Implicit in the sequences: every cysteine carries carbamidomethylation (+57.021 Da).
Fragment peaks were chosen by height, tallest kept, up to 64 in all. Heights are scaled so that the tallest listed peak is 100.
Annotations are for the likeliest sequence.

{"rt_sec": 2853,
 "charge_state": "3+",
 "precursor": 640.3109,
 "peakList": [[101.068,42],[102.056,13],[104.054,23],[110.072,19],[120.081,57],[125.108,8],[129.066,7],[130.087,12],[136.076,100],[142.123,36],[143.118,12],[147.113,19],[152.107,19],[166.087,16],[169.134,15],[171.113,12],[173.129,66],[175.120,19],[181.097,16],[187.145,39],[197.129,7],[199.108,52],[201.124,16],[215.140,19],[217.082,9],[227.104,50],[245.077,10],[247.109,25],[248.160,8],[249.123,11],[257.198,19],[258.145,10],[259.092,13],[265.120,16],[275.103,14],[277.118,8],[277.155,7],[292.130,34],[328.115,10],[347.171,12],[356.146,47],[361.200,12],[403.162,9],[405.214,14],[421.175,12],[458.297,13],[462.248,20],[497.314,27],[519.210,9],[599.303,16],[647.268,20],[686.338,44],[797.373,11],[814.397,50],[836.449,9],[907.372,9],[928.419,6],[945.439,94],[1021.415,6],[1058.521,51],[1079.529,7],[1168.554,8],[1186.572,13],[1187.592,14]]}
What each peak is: {"175.12": "y1 +R", "361.20": "y2 +W", "462.25": "y3 +T", "599.30": "y4 +H", "686.34": "y5 +S", "814.40": "y6 +Q", "945.44": "y7 +M", "1058.52": "y8 +I", "1186.57": "y9 +Q", "215.14": "b2 +LT", "797.37": "y6-NH3", "928.42": "y7-NH3", "197.13": "b2-H2O", "187.15": "a2", "356.15": "int. PEE", "403.16": "int. EYQ-H2O", "405.21": "int. YQI", "421.18": "int. EYQ", "519.21": "int. PEEY", "647.27": "int. PEEYQ", "102.06": "E immonium", "104.05": "M immonium", "110.07": "H immonium", "136.08": "Y immonium"}
Sequence: LTPEEYQIMQSHTWR
How sure: 99%
Formula: C85H127N23O26S; Calculated monoisotopic mass: 1917.9043 Da; Error: +3.4 ppm; Bonds covered: 10 of 14; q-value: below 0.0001; Protein match: HD-GYP domain-containing protein (HMPREF9195_00955, A0AA87TF75); Observed mass: 1917.911 Da

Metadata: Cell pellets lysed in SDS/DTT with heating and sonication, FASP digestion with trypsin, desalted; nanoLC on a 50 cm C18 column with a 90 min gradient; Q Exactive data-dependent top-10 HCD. Sample details: material: cell pellet. Proteolytic enzyme: trypsin. Mass spectrometer used: Q Exactive.